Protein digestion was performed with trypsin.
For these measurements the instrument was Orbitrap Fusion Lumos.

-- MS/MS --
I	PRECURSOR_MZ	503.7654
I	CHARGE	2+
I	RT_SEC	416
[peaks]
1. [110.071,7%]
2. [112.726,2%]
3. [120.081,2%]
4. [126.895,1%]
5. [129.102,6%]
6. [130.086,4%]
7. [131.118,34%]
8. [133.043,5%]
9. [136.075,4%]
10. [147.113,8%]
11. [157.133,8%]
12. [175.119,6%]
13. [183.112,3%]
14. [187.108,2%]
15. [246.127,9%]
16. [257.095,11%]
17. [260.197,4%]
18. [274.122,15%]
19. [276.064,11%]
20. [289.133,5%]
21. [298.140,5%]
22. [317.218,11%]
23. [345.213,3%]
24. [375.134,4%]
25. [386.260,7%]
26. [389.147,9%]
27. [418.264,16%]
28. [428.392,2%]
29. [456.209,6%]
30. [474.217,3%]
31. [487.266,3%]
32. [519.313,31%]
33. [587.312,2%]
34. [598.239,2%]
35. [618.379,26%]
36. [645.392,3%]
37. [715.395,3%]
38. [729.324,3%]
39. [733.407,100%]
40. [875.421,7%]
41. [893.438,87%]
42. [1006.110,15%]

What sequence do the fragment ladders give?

Charge 2+ and m/z 503.7654 put the neutral mass of the precursor at 1005.516 Da.

y series (read from the C-terminus; start 19.018, water plus a proton):
y1 147.113: +128.095 = K
y2 260.197: +113.084 = L/I
y3 317.218: +57.021 = G
y4 418.264: +101.046 = T
y5 519.313: +101.049 = T
y6 618.379: +99.066 = V
y7 733.407: +115.028 = D
y8 893.438: +160.031 = C(+57.02)
Spacing between the final y ion and MH+: 113.09 = L/I

From a start of one proton (1.007), the b ions read from the N-terminal end:
b2 274.122: +273.115 = a gap that may be C(+57.02) + L/I, or S + W (this step gives no order)
b3 389.147: +115.025 = D

The peptide LC[Carbamidomethyl]DVTTGLK is the match, with a theoretical mass of 1005.516 Da. The mass differences alone cannot distinguish L from I.

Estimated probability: 99%
Peak annotations: y1-H2O (129.102), y1-NH3 (130.086), C(cam) immonium (133.043), y1 (147.113), a2 (246.127), y2 (260.197), b2 (274.122), C[Carbamidomethyl]D internal (276.064), y3 (317.218), C[Carbamidomethyl]DV internal (375.134), b3 (389.147), y4 (418.264), y5 (519.313), y6 (618.379), y7-H2O (715.395), b7-H2O (729.324), y7 (733.407), y8-H2O (875.421), y8 (893.438)